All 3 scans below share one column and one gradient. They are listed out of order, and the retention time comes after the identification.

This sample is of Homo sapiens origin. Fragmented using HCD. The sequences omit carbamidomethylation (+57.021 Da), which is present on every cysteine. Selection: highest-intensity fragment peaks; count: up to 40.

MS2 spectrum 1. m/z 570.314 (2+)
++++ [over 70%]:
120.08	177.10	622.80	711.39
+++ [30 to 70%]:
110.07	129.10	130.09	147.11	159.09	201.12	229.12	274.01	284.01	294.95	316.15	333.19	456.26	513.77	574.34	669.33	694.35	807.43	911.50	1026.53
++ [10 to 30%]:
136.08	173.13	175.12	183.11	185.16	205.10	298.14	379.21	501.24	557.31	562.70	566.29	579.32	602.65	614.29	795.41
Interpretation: IDSIHQLWK
Probability correct: 99%
Close rivals: n/a
Interpreted peaks: {"y1 +K": 147.11, "y2 +W": 333.19, "y4 +QL": 574.34, "y5 +H": 711.39, "y7 +SI": 911.50, "y7 2+": 456.26, "y8 +D": 1026.53, "y8 2+": 513.77, "b2 +ID": 229.12, "b3 +S": 316.15, "b5 +IH": 566.29, "b6 +Q": 694.35, "b7 +L": 807.43, "y1-H2O": 129.10, "y1-NH3": 130.09, "y4-NH3": 557.31, "b3-H2O": 298.14, "a2": 201.12, "int IHQ": 379.21, "Imm-H": 110.07, "Imm-W": 159.09}
Eluted at 47.0 min

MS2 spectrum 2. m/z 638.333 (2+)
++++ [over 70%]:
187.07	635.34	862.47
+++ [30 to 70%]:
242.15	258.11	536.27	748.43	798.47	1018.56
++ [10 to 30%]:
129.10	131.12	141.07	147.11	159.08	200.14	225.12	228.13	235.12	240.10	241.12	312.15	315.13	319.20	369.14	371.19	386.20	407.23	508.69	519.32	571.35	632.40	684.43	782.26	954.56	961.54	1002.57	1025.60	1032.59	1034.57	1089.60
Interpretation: GEAGVNIVEM(ox)LK
Probability correct: 99%
Close rivals: n/a
Interpreted peaks: {"y1 +K": 147.11, "y3 +M(ox)L": 407.23, "y4 +E": 536.27, "y5 +V": 635.34, "y6 +I": 748.43, "y7 +N": 862.47, "y8 +V": 961.54, "y9 +G": 1018.56, "y10 +A": 1089.60, "b2 +GE": 187.07, "b3 +A": 258.11, "b4 +G": 315.13, "y1-H2O": 129.10, "y5-CH4SO": 571.35, "y6-CH4SO": 684.43, "y7-CH4SO": 798.47, "y9-CH4SO": 954.56, "y10-CH4SO": 1025.60, "b3-H2O": 240.10, "a2": 159.08, "int NI-CO": 200.14, "int NI": 228.13}
Eluted at 48.5 min

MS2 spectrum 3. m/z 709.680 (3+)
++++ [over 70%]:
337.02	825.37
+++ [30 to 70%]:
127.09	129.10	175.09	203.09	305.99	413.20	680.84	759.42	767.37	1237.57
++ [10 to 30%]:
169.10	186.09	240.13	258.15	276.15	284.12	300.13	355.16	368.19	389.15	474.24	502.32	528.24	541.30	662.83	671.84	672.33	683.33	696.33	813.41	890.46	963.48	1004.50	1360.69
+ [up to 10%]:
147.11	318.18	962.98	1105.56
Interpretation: GGGQLDPAAPGTTNMEQLLEK
Probability correct: 90%
Close rivals: n/a
Interpreted peaks: {"y1 +K": 147.11, "y2 +E": 276.15, "y4 +LL": 502.32, "y6 +EQ": 759.42, "y7 +M": 890.46, "y8 +N": 1004.50, "y9 +T": 1105.56, "y12 +PGT": 1360.69, "y12 2+": 680.84, "b4": 300.13, "b6 +LD": 528.24, "b8 +PA": 696.33, "b9 +A": 767.37, "b14": 1237.57, "y1-H2O": 129.10, "y2-H2O": 258.15, "y12-H2O 2+": 671.84, "y12-NH3 2+": 672.33, "int PAA": 240.13, "int DPA": 284.12, "int DPAA": 355.16, "int MEQ": 389.15}
Eluted at 54.2 min